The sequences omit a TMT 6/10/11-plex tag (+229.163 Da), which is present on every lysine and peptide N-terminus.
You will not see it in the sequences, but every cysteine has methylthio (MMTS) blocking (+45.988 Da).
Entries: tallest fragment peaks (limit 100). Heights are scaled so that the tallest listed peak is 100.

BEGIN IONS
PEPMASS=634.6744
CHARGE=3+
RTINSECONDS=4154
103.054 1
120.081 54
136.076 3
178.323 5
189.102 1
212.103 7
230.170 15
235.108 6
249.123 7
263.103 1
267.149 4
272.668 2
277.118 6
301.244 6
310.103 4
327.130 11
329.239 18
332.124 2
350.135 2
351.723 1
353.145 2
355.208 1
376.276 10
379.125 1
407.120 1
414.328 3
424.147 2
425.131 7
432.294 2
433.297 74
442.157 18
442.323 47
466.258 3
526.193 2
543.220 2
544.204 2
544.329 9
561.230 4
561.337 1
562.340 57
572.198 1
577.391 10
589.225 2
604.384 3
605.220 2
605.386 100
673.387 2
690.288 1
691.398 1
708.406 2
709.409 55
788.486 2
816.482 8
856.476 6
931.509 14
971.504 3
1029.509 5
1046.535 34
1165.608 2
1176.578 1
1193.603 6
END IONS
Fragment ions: 605.386 (b_3), 433.297 (y_2), 562.340 (y_3), 709.409 (y_4), 120.081 (imm F), 442.323 (b_2), 1046.535 (b_7), 442.157 (int. PNDN[Deamidated]), 329.239 (b_1), 230.170 (whole tag), 931.509 (b_6), 327.130 (int. PND), 577.391 (a_3), 376.276 (y_1), 544.329 (y_3-H2O), 816.482 (b_5), 212.103 (int. PN), 249.123 (int. FE-CO), 235.108 (int. N[Deamidated]F-CO), 1193.603 (b_8), 301.244 (a_1), 277.118 (int. FE), 856.476 (y_5), 1029.509 (b_7-NH3), 136.076 (imm Y), 971.504 (y_6), 414.328 (a_2), 1165.608 (a_8), 589.225 (int. PNDN[Deamidated]F), 272.668 (y_3-H2O(2+)), 788.486 (a_5), 355.208 (y_4(2+)), 691.398 (y_4-H2O), 263.103 (int. N[Deamidated]F), 1176.578 (b_8-NH3)
Call: VLYPNDN[Deamidated]FFEGK
How sure: 99%
Competing matches: -
Mods: deamidation on N7; Elemental formula: C84[13C]8H134N16[15N]2O25; Error: +1.9 ppm; Intensity explained: 91%; Precursor neutral mass: 1901.001 Da

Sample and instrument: Organism: Mus musculus. Recorded for this sample: strain: C57BL/6J; material: quadriceps muscle; extract: TiO2 phosphopeptide enrichment (acetyl-lysine flow-through); sex: male; mixed groups: young, aged, aged + Corylin, pooled reference. Protein cleavage by trypsin. Instrument of acquisition: Orbitrap Fusion Lumos.